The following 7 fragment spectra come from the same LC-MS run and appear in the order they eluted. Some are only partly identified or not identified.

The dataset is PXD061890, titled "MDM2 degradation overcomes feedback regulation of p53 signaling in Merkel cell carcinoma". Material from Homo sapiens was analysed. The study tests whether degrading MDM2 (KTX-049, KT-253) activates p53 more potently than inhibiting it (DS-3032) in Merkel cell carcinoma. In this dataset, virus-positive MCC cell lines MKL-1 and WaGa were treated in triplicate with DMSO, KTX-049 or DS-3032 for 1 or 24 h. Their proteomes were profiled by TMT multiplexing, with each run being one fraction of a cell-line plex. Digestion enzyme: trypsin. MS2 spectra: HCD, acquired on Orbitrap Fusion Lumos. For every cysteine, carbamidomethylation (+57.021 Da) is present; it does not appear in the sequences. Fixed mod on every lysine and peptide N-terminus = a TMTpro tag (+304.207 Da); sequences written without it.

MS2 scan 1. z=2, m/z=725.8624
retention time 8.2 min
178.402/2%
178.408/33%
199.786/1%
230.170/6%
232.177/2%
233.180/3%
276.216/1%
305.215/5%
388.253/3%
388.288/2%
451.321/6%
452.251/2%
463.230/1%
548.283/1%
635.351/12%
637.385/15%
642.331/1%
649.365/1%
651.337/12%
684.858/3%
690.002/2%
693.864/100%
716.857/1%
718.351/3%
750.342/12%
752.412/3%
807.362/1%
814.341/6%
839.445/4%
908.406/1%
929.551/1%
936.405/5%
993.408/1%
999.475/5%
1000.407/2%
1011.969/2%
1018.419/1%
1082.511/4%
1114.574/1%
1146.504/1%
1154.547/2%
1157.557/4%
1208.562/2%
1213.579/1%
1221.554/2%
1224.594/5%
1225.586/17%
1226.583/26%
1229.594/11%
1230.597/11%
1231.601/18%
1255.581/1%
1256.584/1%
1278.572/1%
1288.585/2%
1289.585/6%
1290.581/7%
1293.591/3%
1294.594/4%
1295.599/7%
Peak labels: 305.215: cleaved tag; 451.321: y1; 452.251: b1; 548.283: b2-CH4SO; 637.385: y3; 693.864: parent-CH4SO²⁺; 716.857: parent-H2O²⁺; 750.342: b4-CH4SO; 752.412: y4; 807.362: b5-CH4SO; 814.341: b4; 839.445: y5; 936.405: b6-CH4SO; 999.475: y6; 1000.407: b6
Peptide: M[Oxidation]CSDGEK
Match probability: 90%
Competing matches: none found
Theoretical neutral mass: 1449.7089 Da | Intensity explained: 42%

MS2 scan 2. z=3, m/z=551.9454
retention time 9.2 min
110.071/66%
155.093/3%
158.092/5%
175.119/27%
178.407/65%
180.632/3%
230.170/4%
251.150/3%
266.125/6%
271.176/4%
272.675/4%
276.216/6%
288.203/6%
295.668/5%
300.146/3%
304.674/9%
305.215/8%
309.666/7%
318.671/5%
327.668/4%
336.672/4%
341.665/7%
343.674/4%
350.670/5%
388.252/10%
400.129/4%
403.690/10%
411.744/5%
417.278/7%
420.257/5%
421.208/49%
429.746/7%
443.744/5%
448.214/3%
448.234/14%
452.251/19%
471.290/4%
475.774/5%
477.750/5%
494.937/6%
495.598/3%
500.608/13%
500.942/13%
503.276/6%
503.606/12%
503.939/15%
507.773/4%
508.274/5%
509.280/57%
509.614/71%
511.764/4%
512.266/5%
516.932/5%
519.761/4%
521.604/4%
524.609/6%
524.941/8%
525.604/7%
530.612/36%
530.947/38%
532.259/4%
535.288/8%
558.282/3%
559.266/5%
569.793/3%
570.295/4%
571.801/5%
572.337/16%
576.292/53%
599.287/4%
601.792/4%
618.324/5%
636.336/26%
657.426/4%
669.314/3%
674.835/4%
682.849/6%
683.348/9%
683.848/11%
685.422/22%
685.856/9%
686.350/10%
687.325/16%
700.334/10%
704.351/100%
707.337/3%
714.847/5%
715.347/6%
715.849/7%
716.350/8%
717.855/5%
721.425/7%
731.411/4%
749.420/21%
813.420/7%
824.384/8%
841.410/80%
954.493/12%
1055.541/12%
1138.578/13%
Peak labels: 110.071: Imm-H; 158.092: y1-NH3; 175.119: y1; 271.176: y2-NH3; 288.203: y2; 305.215: cleaved tag; 421.208: y6²⁺; 448.234: y3; 452.251: b1; 477.750: y7²⁺; 519.761: y8-NH3²⁺; 530.612: parent-CH4SO³⁺; 530.947: parent-CH4SO³⁺ 13C; 535.288: b2-CH4SO; 558.282: y4-H2O; 559.266: y4-NH3; 569.793: y9-CH4SO²⁺; 570.295: y9-CH4SO²⁺ 13C; 576.292: y4; 599.287: b2; 601.792: y9²⁺; 636.336: b3-CH4SO; 687.325: y5-NH3; 700.334: b3; 704.351: y5; 749.420: b4-CH4SO; 813.420: b4; 824.384: y6-NH3; 841.410: y6; 954.493: y7; 1055.541: y8; 1138.578: y9-CH4SO
Peptide: M[Oxidation]M[Oxidation]TLHQQCIR
Match probability: 99%
Competing matches: none found
Theoretical neutral mass: 1652.8121 Da | Intensity explained: 52%

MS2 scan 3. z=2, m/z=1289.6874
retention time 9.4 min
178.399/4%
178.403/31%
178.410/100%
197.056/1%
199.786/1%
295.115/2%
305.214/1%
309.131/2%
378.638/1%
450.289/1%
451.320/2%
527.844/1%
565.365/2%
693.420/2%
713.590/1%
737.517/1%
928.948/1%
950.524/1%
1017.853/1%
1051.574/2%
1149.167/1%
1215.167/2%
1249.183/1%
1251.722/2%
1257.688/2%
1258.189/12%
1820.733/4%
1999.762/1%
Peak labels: 305.214: cleaved tag; 451.320: y1; 565.365: y2; 693.420: y3; 737.517: b1; 950.524: y5; 1051.574: y6; 1251.722: b5; 1257.688: parent-CH4SO²⁺
Peptide: KQEEQM[Oxidation]ETEQQNK
Match probability: 90%
Competing matches: none found
Theoretical neutral mass: 2577.3526 Da | Intensity explained: 8%

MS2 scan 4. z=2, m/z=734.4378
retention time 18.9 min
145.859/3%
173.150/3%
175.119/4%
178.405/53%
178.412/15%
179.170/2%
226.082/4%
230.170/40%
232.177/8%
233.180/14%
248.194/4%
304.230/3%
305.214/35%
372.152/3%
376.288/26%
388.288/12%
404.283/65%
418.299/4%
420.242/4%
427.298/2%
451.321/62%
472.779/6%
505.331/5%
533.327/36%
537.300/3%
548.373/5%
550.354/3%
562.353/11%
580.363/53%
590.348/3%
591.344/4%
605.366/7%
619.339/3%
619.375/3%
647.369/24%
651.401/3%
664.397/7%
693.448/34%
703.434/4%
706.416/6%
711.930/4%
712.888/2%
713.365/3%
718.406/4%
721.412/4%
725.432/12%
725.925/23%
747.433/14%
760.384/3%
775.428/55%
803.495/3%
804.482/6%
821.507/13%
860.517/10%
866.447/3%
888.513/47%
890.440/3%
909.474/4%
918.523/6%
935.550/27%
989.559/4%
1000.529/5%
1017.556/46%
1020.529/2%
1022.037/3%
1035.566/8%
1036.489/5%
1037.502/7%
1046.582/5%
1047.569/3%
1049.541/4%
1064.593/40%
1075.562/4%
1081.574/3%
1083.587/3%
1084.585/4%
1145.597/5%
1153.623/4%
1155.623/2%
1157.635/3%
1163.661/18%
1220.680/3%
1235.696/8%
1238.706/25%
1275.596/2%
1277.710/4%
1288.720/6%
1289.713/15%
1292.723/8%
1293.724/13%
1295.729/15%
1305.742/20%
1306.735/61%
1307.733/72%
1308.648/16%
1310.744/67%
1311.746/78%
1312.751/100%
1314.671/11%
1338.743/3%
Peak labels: 305.214: cleaved tag; 372.152: ENQ internal; 376.288: a1; 404.283: b1; 451.321: y1; 505.331: a2; 533.327: b2; 562.353: y2-H2O; 580.363: y2; 619.375: a3; 647.369: b3; 693.448: y3; 725.432: parent-H2O²⁺; 725.925: parent-NH3²⁺; 747.433: a4; 775.428: b4; 803.495: y4-H2O; 804.482: y4-NH3; 821.507: y4; 860.517: a5; 888.513: b5; 918.523: y5-NH3; 935.550: y5; 989.559: a6; 1000.529: b6-NH3; 1017.556: b6; 1046.582: y6-H2O; 1047.569: y6-NH3; 1064.593: y6
Peptide: VENQIEK
Match probability: 99%
Competing matches: none found
Theoretical neutral mass: 1466.8590 Da | Intensity explained: 44%

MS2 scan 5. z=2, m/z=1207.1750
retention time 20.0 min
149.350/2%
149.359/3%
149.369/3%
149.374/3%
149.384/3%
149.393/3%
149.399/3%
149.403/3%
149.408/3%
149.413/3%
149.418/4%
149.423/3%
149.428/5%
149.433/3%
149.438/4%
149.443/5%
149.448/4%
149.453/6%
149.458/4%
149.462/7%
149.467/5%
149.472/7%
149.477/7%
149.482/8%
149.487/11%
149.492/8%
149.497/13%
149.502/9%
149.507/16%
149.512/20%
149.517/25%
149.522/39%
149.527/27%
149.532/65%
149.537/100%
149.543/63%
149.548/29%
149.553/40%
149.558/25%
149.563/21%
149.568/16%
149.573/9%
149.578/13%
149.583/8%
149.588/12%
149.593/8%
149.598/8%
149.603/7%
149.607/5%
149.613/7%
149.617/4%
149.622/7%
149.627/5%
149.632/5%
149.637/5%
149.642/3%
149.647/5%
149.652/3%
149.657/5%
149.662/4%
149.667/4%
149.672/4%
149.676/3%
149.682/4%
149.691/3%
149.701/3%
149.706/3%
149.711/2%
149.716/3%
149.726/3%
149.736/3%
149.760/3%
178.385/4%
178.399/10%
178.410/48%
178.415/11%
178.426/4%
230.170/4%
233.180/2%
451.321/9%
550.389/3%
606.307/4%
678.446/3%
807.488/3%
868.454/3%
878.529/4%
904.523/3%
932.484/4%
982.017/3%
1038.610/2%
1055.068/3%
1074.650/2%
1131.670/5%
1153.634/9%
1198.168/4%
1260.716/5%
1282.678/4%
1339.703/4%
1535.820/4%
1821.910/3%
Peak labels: 451.321: y1; 550.389: y2; 606.307: b3; 678.446: y3; 807.488: y4; 868.454: b11²⁺; 878.529: y5; 904.523: y11²⁺; 932.484: b12²⁺; 982.017: b13²⁺; 1038.610: b4; 1074.650: y7; 1131.670: y8; 1153.634: b5; 1198.168: parent-H2O²⁺; 1260.716: y9; 1282.678: b6; 1339.703: b7; 1535.820: b9
Peptide: GEDKDEGPVAEQVK
Match probability: 90%
Competing matches: none found
Theoretical neutral mass: 2412.3318 Da | Intensity explained: 8%

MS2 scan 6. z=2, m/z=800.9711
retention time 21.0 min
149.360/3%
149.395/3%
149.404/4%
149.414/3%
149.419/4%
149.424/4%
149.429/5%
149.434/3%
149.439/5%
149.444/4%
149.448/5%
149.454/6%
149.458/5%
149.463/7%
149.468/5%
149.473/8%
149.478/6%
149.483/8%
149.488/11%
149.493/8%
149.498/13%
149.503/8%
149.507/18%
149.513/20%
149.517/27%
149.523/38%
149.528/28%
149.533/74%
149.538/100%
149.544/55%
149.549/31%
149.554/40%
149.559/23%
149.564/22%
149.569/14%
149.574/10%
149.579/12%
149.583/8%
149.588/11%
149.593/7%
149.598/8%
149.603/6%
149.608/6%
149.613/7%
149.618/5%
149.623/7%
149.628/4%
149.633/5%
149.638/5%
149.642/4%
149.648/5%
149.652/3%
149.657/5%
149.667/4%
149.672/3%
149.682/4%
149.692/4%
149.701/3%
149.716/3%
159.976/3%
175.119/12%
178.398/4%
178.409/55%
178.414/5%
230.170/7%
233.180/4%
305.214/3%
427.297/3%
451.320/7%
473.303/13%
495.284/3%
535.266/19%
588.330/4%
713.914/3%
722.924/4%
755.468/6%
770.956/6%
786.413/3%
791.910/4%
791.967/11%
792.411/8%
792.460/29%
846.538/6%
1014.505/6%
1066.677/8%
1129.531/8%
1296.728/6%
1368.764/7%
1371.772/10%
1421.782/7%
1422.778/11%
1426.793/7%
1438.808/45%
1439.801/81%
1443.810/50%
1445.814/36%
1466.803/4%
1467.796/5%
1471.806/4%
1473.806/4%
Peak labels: 175.119: y1; 305.214: cleaved tag; 535.266: y4; 713.914: b7²⁺; 791.967: parent-H2O²⁺; 792.460: parent-NH3²⁺; 1066.677: b4
Peptide: SKLESLCR
Match probability: 75%
Competing matches: none found

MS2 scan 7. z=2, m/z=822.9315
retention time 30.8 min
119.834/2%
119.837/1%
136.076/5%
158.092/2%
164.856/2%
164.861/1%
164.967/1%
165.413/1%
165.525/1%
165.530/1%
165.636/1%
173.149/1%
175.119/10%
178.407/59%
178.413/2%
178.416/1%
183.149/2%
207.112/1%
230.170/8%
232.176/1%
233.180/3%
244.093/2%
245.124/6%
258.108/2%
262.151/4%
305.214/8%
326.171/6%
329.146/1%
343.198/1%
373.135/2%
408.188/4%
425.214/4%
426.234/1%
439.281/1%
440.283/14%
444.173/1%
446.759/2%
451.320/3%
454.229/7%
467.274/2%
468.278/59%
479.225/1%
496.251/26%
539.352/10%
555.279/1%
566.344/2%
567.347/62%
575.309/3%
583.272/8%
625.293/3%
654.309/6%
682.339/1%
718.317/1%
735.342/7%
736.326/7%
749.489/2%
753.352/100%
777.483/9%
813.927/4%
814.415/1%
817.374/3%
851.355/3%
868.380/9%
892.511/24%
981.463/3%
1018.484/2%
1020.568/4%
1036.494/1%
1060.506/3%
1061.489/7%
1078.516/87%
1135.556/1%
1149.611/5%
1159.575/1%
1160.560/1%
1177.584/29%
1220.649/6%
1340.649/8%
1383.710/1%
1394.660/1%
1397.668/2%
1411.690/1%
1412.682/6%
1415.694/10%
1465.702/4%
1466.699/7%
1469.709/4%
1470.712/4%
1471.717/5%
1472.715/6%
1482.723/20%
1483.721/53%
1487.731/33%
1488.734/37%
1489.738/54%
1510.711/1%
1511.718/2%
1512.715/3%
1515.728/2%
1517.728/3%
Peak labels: 136.076: Imm-Y; 158.092: y1-NH3; 175.119: y1; 244.093: DQ internal; 245.124: y2-NH3; 258.108: QE internal; 262.151: y2; 305.214: cleaved tag; 326.171: PLD internal; 329.146: QEA internal; 373.135: DQE internal; 408.188: y3-NH3; 425.214: y3; 440.283: a1; 444.173: DQEA internal; 454.229: PLDQ internal; 468.278: b1; 479.225: y4-NH3; 496.251: y4; 539.352: a2; 567.347: b2; 583.272: PLDQE internal; 625.293: y5; 654.309: PLDQEA internal; 735.342: y6-H2O; 736.326: y6-NH3; 749.489: a4; 753.352: y6; 777.483: b4; 813.927: parent-H2O²⁺; 814.415: parent-NH3²⁺; 851.355: y7-NH3; 868.380: y7; 892.511: b5; 981.463: y8; 1020.568: b6; 1060.506: y9-H2O; 1061.489: y9-NH3; 1078.516: y9; 1149.611: b7; 1159.575: y10-H2O; 1160.560: y10-NH3; 1177.584: y10; 1220.649: b8; 1383.710: b9
Peptide: YVPLDQEAYSR
Match probability: 99%
Competing matches: none found
Theoretical neutral mass: 1643.8480 Da | Intensity explained: 60%